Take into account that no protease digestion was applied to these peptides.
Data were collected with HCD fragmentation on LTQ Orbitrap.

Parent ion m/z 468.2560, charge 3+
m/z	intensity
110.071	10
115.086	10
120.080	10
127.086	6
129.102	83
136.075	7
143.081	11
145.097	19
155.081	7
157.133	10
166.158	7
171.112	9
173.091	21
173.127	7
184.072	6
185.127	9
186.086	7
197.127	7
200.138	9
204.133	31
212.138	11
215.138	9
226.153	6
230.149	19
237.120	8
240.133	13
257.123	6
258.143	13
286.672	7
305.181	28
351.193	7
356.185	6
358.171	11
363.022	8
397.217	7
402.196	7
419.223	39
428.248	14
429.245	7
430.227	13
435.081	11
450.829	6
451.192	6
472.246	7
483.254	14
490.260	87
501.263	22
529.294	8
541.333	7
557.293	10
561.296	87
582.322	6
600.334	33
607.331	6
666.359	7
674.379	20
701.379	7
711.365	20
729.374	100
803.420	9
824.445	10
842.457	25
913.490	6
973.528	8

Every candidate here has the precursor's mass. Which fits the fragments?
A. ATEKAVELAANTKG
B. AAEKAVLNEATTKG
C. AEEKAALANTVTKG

A, peptide ATEKAVELAANTKG. Matches (b and y ions) = 16 for A, 5 for B and 4 for C.

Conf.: firm
Annotated peaks: 115.086: internal-AA-28, 143.081: internal-AA, 145.097: a2, 155.081: b2-18, 157.133: internal-LA-28, 171.112: internal-AV, 173.091: b2, 185.127: internal-LA, 186.086: internal-AN, 200.138: internal-KA, 204.133: y2, 212.138: internal-TK-18, 230.149: internal-TK, 237.120: y5-17^2, 240.133: internal-EK-18, 257.123: internal-AAN, 258.143: internal-EK, 305.181: y3, 356.185: b7-18^2, 358.171: internal-AANT, 402.196: y4-17, 419.223: y4, 428.248: internal-EKAV, 429.245: internal-EKAV isotope, 430.227: b4, 472.246: y5-18, 483.254: b5-18, 490.260: y5, 501.263: b5, 561.296: y6, 582.322: b6-18, 600.334: b6, 666.359: y13^2, 674.379: y7, 701.379: a7, 711.365: b7-18, 729.374: b7, 803.420: y8, 824.445: b8-18, 842.457: b8, 913.490: b9, 973.528: y10